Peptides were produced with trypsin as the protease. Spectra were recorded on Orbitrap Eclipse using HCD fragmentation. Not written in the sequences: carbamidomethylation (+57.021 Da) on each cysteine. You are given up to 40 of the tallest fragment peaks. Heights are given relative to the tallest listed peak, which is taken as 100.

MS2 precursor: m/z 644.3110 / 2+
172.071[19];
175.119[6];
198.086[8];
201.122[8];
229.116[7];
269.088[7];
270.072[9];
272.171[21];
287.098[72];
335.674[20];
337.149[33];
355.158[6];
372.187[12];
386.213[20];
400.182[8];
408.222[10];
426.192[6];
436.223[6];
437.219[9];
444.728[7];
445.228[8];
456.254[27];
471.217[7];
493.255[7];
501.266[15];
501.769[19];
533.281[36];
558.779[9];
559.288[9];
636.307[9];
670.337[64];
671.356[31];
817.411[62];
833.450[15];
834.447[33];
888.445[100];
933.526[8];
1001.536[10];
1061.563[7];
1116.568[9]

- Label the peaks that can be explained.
  888.45 -> y7, 287.10 -> b3, 670.34 -> y5, 817.41 -> y6, 533.28 -> y4, 272.17 -> y2, 335.67 -> y5 2+, 386.21 -> y3, 172.07 -> b2, 501.27 -> y8 2+, 372.19 -> a4, 1001.54 -> y8, 1116.57 -> y9, 558.78 -> y9 2+, 270.07 -> b3-NH3, 201.12 -> int(DI-CO), 400.18 -> b4, 445.23 -> y7 2+ iso1, 444.73 -> y7 2+, 471.22 -> b5, 229.12 -> int(DI), 269.09 -> b3-H2O, 175.12 -> y1

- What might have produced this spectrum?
  - GNDIAFHFNPR	almost certain

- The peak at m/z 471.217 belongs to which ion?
  That peak, m/z 471.217, is b5: the first 5 residues (GNDIA), charge 1+.

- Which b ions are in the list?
  b2, b3, b4 and b5.